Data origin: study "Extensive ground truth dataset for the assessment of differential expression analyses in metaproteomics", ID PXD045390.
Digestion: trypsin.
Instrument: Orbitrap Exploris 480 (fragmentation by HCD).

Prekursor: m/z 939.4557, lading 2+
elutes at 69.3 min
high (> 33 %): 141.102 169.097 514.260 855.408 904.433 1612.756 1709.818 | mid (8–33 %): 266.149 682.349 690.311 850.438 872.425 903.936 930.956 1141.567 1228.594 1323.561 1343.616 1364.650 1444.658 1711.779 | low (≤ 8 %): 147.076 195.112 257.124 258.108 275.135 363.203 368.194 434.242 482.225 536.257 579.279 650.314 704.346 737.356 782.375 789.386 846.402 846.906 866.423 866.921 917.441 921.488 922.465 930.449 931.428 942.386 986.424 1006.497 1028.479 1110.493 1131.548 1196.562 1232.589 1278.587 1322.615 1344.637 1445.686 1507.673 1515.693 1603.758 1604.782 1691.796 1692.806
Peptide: no reliable match